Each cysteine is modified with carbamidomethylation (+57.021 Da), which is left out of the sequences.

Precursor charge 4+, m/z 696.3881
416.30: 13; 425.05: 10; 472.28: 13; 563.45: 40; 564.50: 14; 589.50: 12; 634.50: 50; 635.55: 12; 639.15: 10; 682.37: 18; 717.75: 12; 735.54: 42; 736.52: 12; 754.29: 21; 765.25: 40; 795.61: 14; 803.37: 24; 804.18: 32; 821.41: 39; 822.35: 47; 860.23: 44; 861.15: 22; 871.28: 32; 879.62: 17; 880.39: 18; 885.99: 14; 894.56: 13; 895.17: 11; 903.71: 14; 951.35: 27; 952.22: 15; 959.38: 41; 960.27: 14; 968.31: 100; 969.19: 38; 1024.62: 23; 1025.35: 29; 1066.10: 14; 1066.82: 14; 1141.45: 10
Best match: SPLRIDLSCVLDHVISELTAFLRK - 99%
Elemental formula: C124H208N34O36S | Monoisotopic mass: 2781.5211 Da | Species: Oryza sativa | Neutral mass: 2781.523 Da
Matched peaks:
416.30 y3
425.05 y7(2+)
472.28 y12(3+)
563.45 y4
564.50 y4+i
589.50 y10(2+)
634.50 y5
635.55 y5+i
639.15 y11(2+)
682.37 b6
735.54 y6
736.52 y6+i
754.29 b13(2+)
765.25 y13(2+)
795.61 b7
803.37 b14(2+)
821.41 y14(2+)
860.23 b15(2+)
871.28 y15(2+)
894.56 b16-18(2+)
903.71 b16(2+)
951.35 y16(2+)
968.31 b17(2+)
1024.62 b18(2+) or b9-18
1066.10 b19-18(2+)

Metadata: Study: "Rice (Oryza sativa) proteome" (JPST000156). Taxonomy: Oryza sativa. Conditions of this sample: material: undifferentiated cultured cells; extract: tryptic digest. Cleaved with trypsin. Instrument = LTQ Orbitrap. Fragment m/z values are accurate only to about 0.5.